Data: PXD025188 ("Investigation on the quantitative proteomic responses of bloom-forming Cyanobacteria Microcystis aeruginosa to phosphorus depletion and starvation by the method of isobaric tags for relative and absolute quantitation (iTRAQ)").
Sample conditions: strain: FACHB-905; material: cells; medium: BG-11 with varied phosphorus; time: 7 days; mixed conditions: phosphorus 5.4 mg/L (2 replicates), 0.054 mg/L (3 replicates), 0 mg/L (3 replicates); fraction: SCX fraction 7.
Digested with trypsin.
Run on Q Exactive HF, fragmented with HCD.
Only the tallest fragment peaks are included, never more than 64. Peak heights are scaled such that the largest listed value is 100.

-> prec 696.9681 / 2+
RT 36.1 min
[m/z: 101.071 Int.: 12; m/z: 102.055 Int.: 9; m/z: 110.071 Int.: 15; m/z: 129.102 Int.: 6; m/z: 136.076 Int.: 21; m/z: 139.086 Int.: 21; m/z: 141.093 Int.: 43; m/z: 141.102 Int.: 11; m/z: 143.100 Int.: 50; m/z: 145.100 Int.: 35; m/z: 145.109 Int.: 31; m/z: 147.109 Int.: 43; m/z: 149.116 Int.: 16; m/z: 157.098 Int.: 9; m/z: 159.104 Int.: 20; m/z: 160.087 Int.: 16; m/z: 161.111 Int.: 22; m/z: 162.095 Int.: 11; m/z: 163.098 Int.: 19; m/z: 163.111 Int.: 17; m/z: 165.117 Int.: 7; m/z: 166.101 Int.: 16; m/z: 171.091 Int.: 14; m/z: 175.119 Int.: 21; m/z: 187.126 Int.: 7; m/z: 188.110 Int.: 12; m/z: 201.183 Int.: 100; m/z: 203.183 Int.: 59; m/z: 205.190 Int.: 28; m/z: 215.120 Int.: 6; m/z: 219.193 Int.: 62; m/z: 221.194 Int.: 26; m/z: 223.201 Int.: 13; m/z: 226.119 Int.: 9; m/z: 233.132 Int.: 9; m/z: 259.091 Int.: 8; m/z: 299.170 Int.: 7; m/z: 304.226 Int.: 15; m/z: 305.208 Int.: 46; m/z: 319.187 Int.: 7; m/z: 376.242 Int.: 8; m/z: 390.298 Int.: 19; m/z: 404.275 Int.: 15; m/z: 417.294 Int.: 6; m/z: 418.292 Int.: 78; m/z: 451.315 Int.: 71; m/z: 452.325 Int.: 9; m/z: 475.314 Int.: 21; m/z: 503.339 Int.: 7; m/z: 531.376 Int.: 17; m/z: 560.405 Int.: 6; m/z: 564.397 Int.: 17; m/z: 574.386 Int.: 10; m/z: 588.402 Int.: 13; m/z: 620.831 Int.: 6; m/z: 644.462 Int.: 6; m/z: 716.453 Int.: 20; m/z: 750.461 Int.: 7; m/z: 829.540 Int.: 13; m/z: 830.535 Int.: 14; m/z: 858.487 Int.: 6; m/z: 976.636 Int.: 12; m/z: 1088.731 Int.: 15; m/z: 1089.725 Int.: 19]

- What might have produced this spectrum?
  (+304.21)-LGLQLLK(+304.21) - 0.98

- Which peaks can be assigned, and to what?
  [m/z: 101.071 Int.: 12 imm(Q); m/z: 102.055 Int.: 9 ?; m/z: 110.071 Int.: 15 ?; m/z: 129.102 Int.: 6 ?; m/z: 136.076 Int.: 21 ?; m/z: 139.086 Int.: 21 ?; m/z: 141.093 Int.: 43 ?; m/z: 141.102 Int.: 11 ?; m/z: 143.100 Int.: 50 ?; m/z: 145.100 Int.: 35 ?; m/z: 145.109 Int.: 31 ?; m/z: 147.109 Int.: 43 ?; m/z: 149.116 Int.: 16 ?; m/z: 157.098 Int.: 9 ?; m/z: 159.104 Int.: 20 ?; m/z: 160.087 Int.: 16 ?; m/z: 161.111 Int.: 22 ?; m/z: 162.095 Int.: 11 ?; m/z: 163.098 Int.: 19 ?; m/z: 163.111 Int.: 17 ?; m/z: 165.117 Int.: 7 ?; m/z: 166.101 Int.: 16 ?; m/z: 171.091 Int.: 14 ?; m/z: 175.119 Int.: 21 ?; m/z: 187.126 Int.: 7 ?; m/z: 188.110 Int.: 12 ?; m/z: 201.183 Int.: 100 ?; m/z: 203.183 Int.: 59 ?; m/z: 205.190 Int.: 28 ?; m/z: 215.120 Int.: 6 ?; m/z: 219.193 Int.: 62 ?; m/z: 221.194 Int.: 26 ?; m/z: 223.201 Int.: 13 ?; m/z: 226.119 Int.: 9 ?; m/z: 233.132 Int.: 9 ?; m/z: 259.091 Int.: 8 ?; m/z: 299.170 Int.: 7 ?; m/z: 304.226 Int.: 15 ?; m/z: 305.208 Int.: 46 tag ion; m/z: 319.187 Int.: 7 ?; m/z: 376.242 Int.: 8 ?; m/z: 390.298 Int.: 19 a1; m/z: 404.275 Int.: 15 ?; m/z: 417.294 Int.: 6 ?; m/z: 418.292 Int.: 78 b1; m/z: 451.315 Int.: 71 y1; m/z: 452.325 Int.: 9 ?; m/z: 475.314 Int.: 21 b2; m/z: 503.339 Int.: 7 ?; m/z: 531.376 Int.: 17 ?; m/z: 560.405 Int.: 6 a3; m/z: 564.397 Int.: 17 y2; m/z: 574.386 Int.: 10 ?; m/z: 588.402 Int.: 13 b3; m/z: 620.831 Int.: 6 ?; m/z: 644.462 Int.: 6 ?; m/z: 716.453 Int.: 20 b4; m/z: 750.461 Int.: 7 ?; m/z: 829.540 Int.: 13 b5; m/z: 830.535 Int.: 14 ?; m/z: 858.487 Int.: 6 ?; m/z: 976.636 Int.: 12 ?; m/z: 1088.731 Int.: 15 ?; m/z: 1089.725 Int.: 19 ?]

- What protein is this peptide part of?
  Aspartyl protease (MAE_15820, B0JV70), residues 66 to 72.